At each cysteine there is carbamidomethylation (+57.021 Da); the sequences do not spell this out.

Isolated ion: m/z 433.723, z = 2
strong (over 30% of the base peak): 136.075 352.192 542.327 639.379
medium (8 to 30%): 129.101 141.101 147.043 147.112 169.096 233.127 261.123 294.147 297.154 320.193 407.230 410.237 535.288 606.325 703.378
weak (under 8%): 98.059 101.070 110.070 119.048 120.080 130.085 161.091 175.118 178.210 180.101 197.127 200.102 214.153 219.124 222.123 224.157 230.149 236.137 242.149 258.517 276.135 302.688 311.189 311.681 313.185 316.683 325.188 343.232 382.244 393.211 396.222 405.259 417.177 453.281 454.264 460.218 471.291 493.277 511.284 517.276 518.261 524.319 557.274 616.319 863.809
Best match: YPAQLM[+15.9949]K
Match confidence: 99%
PTMs: oxidation on M6
Chemical formula: C39H63N9O11S
Explained intensity: 85%
Cleavages seen: 6 of 6
Species: Flavobacterium johnsoniae
Residues whose order the peaks leave open: none
Annotated peaks:
101.070 → imm. Q
129.101 → y1-H2O
130.085 → y1-NH3
136.075 → imm. Y
141.101 → internal-PA-CO
147.112 → y1
169.096 → internal-PA
200.102 → internal-AQ
214.153 → internal-QL-CO
230.149 → y2-CH4SO
233.127 → a2
242.149 → internal-QL
261.123 → b2
276.135 → y2-H2O
294.147 → y2
297.154 → internal-PAQ
313.185 → internal-AQL
320.193 → y6-CH4SO++
343.232 → y3-CH4SO
352.192 → y6++
407.230 → y3
410.237 → internal-PAQL
460.218 → b4
471.291 → y4-CH4SO
517.276 → y4-H2O
518.261 → y4-NH3
535.288 → y4
542.327 → y5-CH4SO
557.274 → internal-PAQLM[+15.9949]
606.325 → y5
639.379 → y6-CH4SO
703.378 → y6

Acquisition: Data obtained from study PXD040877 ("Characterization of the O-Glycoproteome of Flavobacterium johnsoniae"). Origin (species): Flavobacterium johnsoniae UW101. The digestion used trypsin. Instrument for these spectra: Orbitrap Fusion Lumos.